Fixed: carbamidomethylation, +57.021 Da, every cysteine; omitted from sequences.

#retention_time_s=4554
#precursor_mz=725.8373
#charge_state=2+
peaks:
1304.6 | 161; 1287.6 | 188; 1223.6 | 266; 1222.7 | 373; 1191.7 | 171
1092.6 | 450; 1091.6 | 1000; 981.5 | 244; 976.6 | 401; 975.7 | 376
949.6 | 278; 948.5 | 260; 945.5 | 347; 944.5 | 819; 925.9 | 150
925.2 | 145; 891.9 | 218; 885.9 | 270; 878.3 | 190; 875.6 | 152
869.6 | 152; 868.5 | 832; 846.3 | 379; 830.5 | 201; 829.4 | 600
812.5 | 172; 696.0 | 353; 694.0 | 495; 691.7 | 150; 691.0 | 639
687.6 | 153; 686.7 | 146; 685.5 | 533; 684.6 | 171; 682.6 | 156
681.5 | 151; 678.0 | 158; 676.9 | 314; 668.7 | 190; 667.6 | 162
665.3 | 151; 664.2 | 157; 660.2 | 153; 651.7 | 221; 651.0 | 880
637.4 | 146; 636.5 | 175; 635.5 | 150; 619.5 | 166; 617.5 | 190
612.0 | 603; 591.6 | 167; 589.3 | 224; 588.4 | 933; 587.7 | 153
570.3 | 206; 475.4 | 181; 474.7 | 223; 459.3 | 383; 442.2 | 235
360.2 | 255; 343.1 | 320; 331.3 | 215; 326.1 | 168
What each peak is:
y3	331.3
y4	459.3
y5	588.4
y7	829.4
y8	944.5
y9	1091.6
y10	1222.7
y10++	612.0
b3	360.2
b11	1304.6
y5-H2O	570.3
y7-NH3	812.5
b3-NH3	343.1
b7-NH3	846.3
b11-NH3	1287.6
y5 isotope	589.3
y7 isotope	830.5
y8 isotope	945.5
y9 isotope	1092.6
y10 isotope	1223.6
Possible peptides:
  NNMM[+15.9949]DQIEQALK: very high
Theoretical neutral mass: 1449.6592 Da
Error: +0.6 ppm
Share of listed intensity explained: 42%
Protein match: Lipase-esterase (lip3, Q601F4)
Protein positions: 198-209
Organism: Mesomycoplasma hyopneumoniae
Precursor neutral mass: 1449.660 Da
Order not fixed by the main ion series: Q6-I7, A10-L11

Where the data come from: Organisms in this study: Mesomycoplasma hyopneumoniae 232 and Mycoplasma feriruminatoris. Conditions of this sample: strain: 232; material: cells; medium: Hayflick medium without glucose with 0.5% sodium pyruvate; time: 48 h growth. Peptides were generated by digestion with trypsin. The mass spectrometer used was LTQ Orbitrap Velos, with CID as the fragmentation method. MS2 resolution: low (0.5 m/z tolerance).